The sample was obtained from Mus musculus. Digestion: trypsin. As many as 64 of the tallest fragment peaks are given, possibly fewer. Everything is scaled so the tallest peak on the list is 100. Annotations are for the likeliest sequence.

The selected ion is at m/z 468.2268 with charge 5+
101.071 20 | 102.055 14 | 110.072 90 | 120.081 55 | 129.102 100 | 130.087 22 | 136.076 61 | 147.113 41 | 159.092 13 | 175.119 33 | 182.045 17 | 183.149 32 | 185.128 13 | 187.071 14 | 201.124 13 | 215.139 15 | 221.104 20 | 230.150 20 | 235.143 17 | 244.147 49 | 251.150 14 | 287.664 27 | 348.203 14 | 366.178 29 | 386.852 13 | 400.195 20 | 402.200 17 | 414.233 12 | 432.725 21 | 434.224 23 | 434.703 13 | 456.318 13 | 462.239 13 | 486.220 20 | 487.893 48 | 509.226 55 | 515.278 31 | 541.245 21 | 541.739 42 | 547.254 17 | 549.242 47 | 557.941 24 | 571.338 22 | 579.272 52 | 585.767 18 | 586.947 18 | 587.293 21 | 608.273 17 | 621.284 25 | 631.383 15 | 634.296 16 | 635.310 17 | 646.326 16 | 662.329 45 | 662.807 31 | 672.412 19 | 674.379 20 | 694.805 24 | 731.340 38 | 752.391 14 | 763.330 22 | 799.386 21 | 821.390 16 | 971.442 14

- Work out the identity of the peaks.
  m/z 101.071: immonium Q
m/z 110.072: immonium H
m/z 175.119: y1
m/z 230.150: b2
m/z 348.203: internal PIH
m/z 366.178: internal DHL
m/z 400.195: y6++
m/z 402.200: b4
m/z 414.233: internal KN(+0.98)GL
m/z 434.224: y3
m/z 486.220: y8++
m/z 509.226: y13+++
m/z 515.278: b5
m/z 541.245: y9-H2O++
m/z 541.739: y9-NH3++
m/z 549.242: y4
m/z 579.272: y15+++
m/z 585.767: y10++
m/z 608.273: y16+++
m/z 621.284: y11++
m/z 635.310: b18+++
m/z 662.329: y5
m/z 662.807: y12-CH4SO++
m/z 694.805: y12++
m/z 731.340: y13-CH4SO++
m/z 763.330: y13++
m/z 799.386: y6
m/z 971.442: y8

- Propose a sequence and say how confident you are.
  TKN(+0.98)GLSPIHM(+15.99)AAQGDHLDC(+57.02)VR (prob. 95%)